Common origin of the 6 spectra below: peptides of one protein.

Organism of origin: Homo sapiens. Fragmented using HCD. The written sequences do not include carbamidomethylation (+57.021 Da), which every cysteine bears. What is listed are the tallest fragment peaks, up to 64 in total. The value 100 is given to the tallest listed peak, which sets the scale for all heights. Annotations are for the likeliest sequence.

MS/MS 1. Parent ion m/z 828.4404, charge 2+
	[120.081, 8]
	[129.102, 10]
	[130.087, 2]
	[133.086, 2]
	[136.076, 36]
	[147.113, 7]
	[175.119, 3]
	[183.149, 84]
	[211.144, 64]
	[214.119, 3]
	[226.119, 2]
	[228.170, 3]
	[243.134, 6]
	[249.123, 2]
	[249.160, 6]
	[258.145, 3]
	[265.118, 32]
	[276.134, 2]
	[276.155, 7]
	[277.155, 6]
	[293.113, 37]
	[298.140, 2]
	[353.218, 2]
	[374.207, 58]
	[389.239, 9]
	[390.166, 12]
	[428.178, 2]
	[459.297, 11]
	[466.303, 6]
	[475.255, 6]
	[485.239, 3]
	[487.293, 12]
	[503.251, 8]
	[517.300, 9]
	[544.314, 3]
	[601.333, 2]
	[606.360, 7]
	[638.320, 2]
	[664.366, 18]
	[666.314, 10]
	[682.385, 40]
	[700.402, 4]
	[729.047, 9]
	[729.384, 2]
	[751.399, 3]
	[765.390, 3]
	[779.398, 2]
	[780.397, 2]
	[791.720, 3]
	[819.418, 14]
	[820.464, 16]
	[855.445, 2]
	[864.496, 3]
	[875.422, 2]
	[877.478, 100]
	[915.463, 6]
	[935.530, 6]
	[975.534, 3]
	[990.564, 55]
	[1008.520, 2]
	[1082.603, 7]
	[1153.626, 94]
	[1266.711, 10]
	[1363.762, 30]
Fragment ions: y1 +K = 147.113, y2 +E = 276.155, y3 +L = 389.239, y4 +Q = 517.300, y5 +F = 664.366, y7 +GV = 820.464, y8 +G = 877.478, y9 +L = 990.564, y10 +Y = 1153.626, y11 +I = 1266.711, y12 +P = 1363.762, y12^2 = 682.385, b2 +YE = 293.113, b3 +P = 390.166, b4 +I = 503.251, b5 +Y = 666.314, b6 +L = 779.398, y1-18 = 129.102, y1-17 = 130.087, y2-18 = 258.145, b4-18 = 485.239, b8-18 = 875.422, a2 = 265.118, a4 = 475.255, a5 = 638.320, a6 = 751.399, PI-28 internal = 183.149, PI internal = 211.144, GGV internal = 214.119, LE internal = 243.134, IY-28 internal = 249.160, FQ internal = 276.134, IY internal = 277.155, PIY internal = 374.207, PIYL internal = 487.293, PIYLG internal = 544.314, PIYLGG internal = 601.333, immonium F = 120.081, immonium Y = 136.076
ID: YEPIYLGGVFQLEK - firm, 99%

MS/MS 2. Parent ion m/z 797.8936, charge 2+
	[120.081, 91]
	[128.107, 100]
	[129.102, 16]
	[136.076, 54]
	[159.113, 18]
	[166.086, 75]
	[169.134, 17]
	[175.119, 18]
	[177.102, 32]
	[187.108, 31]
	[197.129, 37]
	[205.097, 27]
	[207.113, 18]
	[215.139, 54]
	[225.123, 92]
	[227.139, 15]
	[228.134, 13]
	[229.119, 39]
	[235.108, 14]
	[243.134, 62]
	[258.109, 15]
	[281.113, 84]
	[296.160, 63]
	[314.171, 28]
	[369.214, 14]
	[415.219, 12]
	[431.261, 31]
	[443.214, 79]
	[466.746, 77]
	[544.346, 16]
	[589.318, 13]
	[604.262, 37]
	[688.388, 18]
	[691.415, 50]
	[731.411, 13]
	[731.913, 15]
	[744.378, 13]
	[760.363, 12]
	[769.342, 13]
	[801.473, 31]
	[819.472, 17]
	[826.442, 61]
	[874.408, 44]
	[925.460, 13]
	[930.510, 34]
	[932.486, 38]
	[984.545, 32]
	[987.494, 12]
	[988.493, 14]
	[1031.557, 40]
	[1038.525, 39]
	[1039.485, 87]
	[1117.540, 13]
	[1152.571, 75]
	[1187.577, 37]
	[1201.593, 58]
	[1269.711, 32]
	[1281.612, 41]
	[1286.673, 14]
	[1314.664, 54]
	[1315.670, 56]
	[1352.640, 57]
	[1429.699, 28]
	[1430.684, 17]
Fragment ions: y1 +F = 166.086, y2 +D = 281.113, y6 = 769.342, y8 +NR = 1039.485, y9 +I = 1152.571, y10 +E = 1281.612, y11 +A = 1352.640, b2 +[Acetyl]-LS = 243.134, b3 +A = 314.171, b4 +E = 443.214, b7 +INR = 826.442, b9 +PD = 1038.525, b10 +Y = 1201.593, b11 +L = 1314.664, b12 +D = 1429.699, b2-18 = 225.123, b3-18 = 296.160, a1 = 128.107, a2 = 215.139, a4 = 415.219, a11 = 1286.673, IN internal = 228.134, LD internal = 229.119, PDYLD internal = 604.262, immonium F = 120.081, immonium Y = 136.076, b11 13C = 1315.670
ID: [Acetyl]-LSAEINRPDYLDF - firm, 99%

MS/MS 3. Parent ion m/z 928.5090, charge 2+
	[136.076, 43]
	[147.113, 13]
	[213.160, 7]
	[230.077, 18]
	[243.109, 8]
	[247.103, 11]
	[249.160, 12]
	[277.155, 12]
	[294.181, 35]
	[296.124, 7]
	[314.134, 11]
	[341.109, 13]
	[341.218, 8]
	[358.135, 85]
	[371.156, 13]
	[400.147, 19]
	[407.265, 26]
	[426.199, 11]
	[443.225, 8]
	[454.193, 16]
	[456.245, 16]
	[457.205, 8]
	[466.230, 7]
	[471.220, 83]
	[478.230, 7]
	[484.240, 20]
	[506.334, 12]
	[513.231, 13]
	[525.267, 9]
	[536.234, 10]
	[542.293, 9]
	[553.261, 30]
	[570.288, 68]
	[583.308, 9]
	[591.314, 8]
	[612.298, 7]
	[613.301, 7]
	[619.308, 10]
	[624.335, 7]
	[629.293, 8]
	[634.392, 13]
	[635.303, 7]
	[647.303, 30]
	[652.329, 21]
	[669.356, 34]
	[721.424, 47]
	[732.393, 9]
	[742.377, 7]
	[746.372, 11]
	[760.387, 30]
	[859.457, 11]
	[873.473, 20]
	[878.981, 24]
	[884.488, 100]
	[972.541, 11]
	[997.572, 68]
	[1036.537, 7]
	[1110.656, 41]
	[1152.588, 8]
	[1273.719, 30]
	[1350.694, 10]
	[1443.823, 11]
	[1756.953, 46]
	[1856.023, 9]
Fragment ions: y1 +K = 147.113, y2 +F = 294.181, y3 +L = 407.265, y4 +V = 506.334, y5 +Q = 634.392, y6 +S = 721.424, y7 +Y = 884.488, y8 +I = 997.572, y9 +L = 1110.656, y10 +Y = 1273.719, y12 +GL = 1443.823, y15 +PSE = 1756.953, y15^2 = 878.981, b6 = 583.308, b7 +Y = 746.372, b8 +L = 859.457, b9 +I = 972.541, b12 +YSQ = 1350.694, y2-17 = 277.155, precursor = 1856.023, VL internal = 213.160, PSE-18 internal = 296.124, PSE internal = 314.134, QVL internal = 341.218, PSEG internal = 371.156, YSQV internal = 478.230, PSEGL internal = 484.240, PSEGLY internal = 647.303, immonium Y = 136.076
ID: VPSEGLYLIYSQVLFK - good, 90%

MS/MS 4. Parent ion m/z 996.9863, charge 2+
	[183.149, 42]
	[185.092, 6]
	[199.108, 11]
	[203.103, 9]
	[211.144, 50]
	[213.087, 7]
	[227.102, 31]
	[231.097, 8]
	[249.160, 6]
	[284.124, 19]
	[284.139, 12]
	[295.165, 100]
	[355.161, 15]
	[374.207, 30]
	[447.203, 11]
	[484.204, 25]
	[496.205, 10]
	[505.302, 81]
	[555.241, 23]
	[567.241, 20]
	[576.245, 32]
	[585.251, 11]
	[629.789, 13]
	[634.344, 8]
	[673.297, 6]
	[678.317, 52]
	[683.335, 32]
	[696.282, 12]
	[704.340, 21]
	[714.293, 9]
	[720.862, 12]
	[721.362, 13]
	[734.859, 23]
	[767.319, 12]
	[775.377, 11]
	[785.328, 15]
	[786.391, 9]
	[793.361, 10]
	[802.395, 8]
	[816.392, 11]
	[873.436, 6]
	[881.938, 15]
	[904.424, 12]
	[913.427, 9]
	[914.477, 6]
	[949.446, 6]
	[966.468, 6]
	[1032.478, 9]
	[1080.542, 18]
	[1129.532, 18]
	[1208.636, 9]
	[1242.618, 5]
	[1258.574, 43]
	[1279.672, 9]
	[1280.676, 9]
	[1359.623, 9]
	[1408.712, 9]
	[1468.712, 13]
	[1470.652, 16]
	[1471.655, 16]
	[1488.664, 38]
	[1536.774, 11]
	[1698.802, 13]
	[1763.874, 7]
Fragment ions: y2 +YL = 295.165, y4 +PI = 505.302, y5 +E = 634.344, y8 +PWY = 1080.542, y9 +K = 1208.636, y10 +A = 1279.672, y11 +E = 1408.712, y13 +GA = 1536.774, y15^2 +PE = 881.938, b2 +ET = 231.097, b6 = 585.251, b7 +E = 714.293, b8 +A = 785.328, b9 +K = 913.427, b12 +PWY = 1359.623, b13 +E = 1488.664, b14^2 +P = 793.361, b15 +I = 1698.802, b2-18 = 213.087, b5-18 = 496.205, b6-18 = 567.241, b7-18 = 696.282, b8-18 = 767.319, b13-18 = 1470.652, a2 = 203.103, PI-28 internal = 183.149, TP internal = 199.108, PI internal = 211.144, PE internal = 227.102, PEG internal = 284.124, PW internal = 284.139, PEGA internal = 355.161, PIY internal = 374.207, PWY internal = 447.203, PEGAE internal = 484.204, PEGAEA internal = 555.241, PWYE internal = 576.245, PWYEP internal = 673.297, y10 13C = 1280.676, b13-18 13C = 1471.655
ID: ETPEGAEAKPWYEPIYL - firm, 99%

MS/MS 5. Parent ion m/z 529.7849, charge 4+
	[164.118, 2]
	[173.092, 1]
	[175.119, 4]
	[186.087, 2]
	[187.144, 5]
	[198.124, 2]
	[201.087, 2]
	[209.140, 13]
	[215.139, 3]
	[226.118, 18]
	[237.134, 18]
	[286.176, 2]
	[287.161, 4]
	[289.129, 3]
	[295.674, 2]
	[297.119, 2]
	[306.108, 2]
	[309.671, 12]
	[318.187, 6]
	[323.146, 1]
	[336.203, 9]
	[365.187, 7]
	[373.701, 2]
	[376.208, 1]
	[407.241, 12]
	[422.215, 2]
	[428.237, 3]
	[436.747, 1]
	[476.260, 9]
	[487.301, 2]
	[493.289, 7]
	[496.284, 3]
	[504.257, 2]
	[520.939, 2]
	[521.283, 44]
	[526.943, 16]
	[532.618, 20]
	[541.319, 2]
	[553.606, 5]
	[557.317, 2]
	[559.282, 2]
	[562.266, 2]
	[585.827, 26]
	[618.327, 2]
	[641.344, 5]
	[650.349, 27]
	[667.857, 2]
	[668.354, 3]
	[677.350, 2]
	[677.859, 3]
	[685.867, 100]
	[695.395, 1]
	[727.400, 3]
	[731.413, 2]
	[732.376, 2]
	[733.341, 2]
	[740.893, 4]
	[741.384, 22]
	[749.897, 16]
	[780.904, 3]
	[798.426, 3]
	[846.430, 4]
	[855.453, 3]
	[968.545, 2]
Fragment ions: y1 +R = 175.119, y6^2 = 436.747, y7^2 +L = 493.289, y8^2 +Q = 557.317, y9^2 +G = 585.827, y10^2 +E = 650.349, y11^2 +A = 685.867, y12^2 +Q = 749.897, y13^2 +P = 798.426, y13^3 = 532.618, b2 +HV = 237.134, b3 +V = 336.203, b4 +A = 407.241, b5 +N = 521.283, b6^2 +P = 309.671, b7^2 +Q = 373.701, y3-17 = 428.237, y4-17 = 541.319, y5-17 = 727.400, y7-17 = 968.545, y10-18^2 = 641.344, y11-17^2 = 677.350, y12-18^2 = 740.893, y12-17^2 = 741.384, b5-17 = 504.257, b7-17^2 = 365.187, a2 = 209.140, AE-28 internal = 173.092, AN internal = 186.087, PQ-28 internal = 198.124, AE internal = 201.087, PQ internal = 226.118
ID: HVVANPQAEGQLQWLNRR - firm, 99%

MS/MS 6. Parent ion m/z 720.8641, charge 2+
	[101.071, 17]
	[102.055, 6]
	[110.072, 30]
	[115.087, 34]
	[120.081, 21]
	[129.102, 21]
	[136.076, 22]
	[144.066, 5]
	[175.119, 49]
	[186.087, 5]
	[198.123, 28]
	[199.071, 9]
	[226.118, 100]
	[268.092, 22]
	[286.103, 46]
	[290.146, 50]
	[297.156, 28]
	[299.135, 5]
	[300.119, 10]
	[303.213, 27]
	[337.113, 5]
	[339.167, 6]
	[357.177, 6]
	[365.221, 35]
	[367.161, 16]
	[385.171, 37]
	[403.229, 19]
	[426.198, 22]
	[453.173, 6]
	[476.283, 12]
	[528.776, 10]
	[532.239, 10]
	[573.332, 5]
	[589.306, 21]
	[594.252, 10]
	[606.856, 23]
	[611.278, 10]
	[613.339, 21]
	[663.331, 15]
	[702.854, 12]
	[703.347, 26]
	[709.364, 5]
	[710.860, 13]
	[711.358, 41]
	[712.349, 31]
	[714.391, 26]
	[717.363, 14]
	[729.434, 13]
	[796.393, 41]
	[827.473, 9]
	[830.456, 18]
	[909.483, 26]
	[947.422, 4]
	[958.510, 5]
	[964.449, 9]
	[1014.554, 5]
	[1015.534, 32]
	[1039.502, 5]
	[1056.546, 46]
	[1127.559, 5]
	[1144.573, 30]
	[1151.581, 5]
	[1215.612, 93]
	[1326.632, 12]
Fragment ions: y1 +R = 175.119, y2 +N[Deamidated] = 290.146, y3 +L = 403.229, y4 +W = 589.306, y5 +Q = 717.363, y6 +L = 830.456, y7 +Q = 958.510, y8 +G = 1015.534, y9 +E = 1144.573, y10 +A = 1215.612, b2 +PQ = 226.118, b3 +A = 297.156, b4 +E = 426.198, b6 +GQ = 611.278, b10 = 1151.581, y11-17 = 1326.632, y11-18^2 = 663.331, b6-17 = 594.252, a2 = 198.123, precursor-17^2 = 712.349, GQ internal = 186.087, immonium Q = 101.071, immonium E = 102.055
ID: PQAEGQLQWLN[Deamidated]R - firm, 99%

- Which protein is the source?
  Tumor necrosis factor (TNF, P01375).

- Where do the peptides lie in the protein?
  HVVANPQAEGQLQWLNRR (91-108), PQAEGQLQWLNR (96-107), VPSEGLYLIYSQVLFK (126-141), ETPEGAEAKPWYEPIYL (180-196), YEPIYLGGVFQLEK (191-204), LSAEINRPDYLDF (208-220).

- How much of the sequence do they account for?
  Coverage: 72 of 233 residues, 31%.